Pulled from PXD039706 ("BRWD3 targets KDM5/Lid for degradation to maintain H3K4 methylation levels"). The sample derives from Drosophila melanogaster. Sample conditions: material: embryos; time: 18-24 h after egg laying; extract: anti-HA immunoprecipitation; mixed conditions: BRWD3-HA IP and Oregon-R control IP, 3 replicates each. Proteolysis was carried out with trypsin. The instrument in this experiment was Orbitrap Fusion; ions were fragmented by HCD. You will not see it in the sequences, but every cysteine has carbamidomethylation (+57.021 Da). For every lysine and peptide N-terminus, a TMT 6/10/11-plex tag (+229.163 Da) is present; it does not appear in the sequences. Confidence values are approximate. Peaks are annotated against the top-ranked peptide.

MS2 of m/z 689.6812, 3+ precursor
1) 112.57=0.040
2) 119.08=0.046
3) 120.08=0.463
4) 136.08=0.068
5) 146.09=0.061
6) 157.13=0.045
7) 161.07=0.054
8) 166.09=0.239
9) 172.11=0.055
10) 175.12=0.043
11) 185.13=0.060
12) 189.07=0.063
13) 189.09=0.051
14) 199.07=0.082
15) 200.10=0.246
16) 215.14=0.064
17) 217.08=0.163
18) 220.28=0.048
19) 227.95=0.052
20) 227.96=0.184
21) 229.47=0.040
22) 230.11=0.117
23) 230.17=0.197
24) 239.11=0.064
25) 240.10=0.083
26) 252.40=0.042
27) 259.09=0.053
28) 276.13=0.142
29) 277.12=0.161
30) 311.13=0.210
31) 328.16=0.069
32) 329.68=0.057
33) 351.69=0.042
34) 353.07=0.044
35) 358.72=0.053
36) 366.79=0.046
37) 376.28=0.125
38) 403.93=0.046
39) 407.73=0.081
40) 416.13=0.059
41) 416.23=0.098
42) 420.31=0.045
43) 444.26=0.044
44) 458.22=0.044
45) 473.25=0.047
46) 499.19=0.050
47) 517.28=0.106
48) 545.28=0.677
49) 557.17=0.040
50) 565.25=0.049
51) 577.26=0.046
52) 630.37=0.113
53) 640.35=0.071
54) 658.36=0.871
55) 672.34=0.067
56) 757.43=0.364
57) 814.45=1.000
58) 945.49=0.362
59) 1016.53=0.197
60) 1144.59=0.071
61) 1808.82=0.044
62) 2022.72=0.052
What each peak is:
  166.09 y1 +F
  416.23 b2 +DA
  545.28 b3 +E
  658.36 b4 +I
  757.43 b5 +V
  814.45 b6 +G
  945.49 b7 +M
  1016.53 b8 +A
  1144.59 b9 +Q
  276.13 y2-H2O
  277.12 y2-NH3
  640.35 b4-H2O
  517.28 a3
  630.37 a4
  157.13 int. AL-CO
  161.07 int. GM-CO
  172.11 int. AQ-CO
  185.13 int. AL
  189.07 int. GM
  189.09 int. TD-CO
  199.07 int. TD-H2O
  200.10 int. AQ
  215.14 int. LT
  217.08 int. TD
  230.11 int. TQ
  328.16 int. AQQ
  120.08 immonium F
  230.17 whole tag
Potential peptides:
* DAEIVGMAQQALTDTQF (0.99)
Chemical formula: C86[13C]4H144N21[15N]O31S
Calculated mass: 2066.0193 Da
Cleavages seen: 9 of 16
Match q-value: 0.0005
Observed mass: 2066.022 Da
Cleavage: one end was not made by the enzyme
Order not shown by the fragments: D1-A2, Q10-Q16